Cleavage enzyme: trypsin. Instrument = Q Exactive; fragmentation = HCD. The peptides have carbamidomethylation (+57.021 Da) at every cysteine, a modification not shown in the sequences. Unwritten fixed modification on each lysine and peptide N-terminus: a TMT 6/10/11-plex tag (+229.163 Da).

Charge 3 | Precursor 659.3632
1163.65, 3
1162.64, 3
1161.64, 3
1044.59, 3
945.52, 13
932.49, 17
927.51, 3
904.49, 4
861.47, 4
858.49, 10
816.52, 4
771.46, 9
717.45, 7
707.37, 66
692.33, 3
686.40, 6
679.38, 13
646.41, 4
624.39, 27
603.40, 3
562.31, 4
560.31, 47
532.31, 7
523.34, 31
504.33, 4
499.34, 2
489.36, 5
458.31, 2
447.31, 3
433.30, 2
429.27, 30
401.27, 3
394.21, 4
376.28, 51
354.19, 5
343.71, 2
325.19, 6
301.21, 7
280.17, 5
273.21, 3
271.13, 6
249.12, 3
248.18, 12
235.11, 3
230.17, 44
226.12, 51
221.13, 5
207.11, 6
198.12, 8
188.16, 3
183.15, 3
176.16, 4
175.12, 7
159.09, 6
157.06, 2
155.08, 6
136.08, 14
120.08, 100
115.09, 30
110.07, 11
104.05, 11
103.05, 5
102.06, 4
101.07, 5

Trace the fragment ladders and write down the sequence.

Precursor: m/z 659.3632; charge: 3+; neutral mass: 1975.068 Da.

y series, C-terminal residue first, counted from water plus a proton (19.018):
y1 376.28: +357.26 = K(+229.16)
y2 523.34: +147.06 = F
y3 624.39: +101.05 = T
y4 771.46: +147.07 = F
y5 858.49: +87.03 = S
y6 945.52: +87.03 = S
y7 1044.59: +99.07 = V
Subtracting the last y ion from MH+: 931.49 = an unread stretch

b series read N-terminus first; origin at a proton (1.007):
b1 301.21: +300.20 = A with the terminal +229.16
b2 429.27: +128.06 = Q
b3 560.31: +131.04 = M
b4 707.37: +147.06 = F
b6 932.49: +225.12 = a gap that fits P + Q (order open)

Result: AQMF<gap 225.12>VSSFTFK, incomplete where a mass is shown.

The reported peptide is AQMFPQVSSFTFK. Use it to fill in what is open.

PQ weighs 225.111, for the gap of 225.12.
Peptide mass: 1975.064 Da (calculated).

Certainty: near certain, 99%
Assigned peaks:
| m/z | ion |
|---|---|
| 101.07 | immonium Q |
| 104.05 | immonium M |
| 120.08 | immonium F |
| 198.12 | internal PQ-CO |
| 207.11 | internal SF-CO |
| 221.13 | internal FT-CO |
| 226.12 | internal PQ |
| 230.17 | tag ion |
| 235.11 | internal SF |
| 249.12 | internal FT |
| 273.21 | a1 |
| 301.21 | b1 |
| 325.19 | internal PQV |
| 376.28 | y1 |
| 401.27 | a2 |
| 429.27 | b2 |
| 523.34 | y2 |
| 532.31 | a3 |
| 560.31 | b3 |
| 624.39 | y3 |
| 679.38 | a4 |
| 707.37 | b4 |
| 771.46 | y4 |
| 858.49 | y5 |
| 904.49 | a6 |
| 927.51 | y6-H2O |
| 932.49 | b6 |
| 945.52 | y6 |
| 1044.59 | y7 |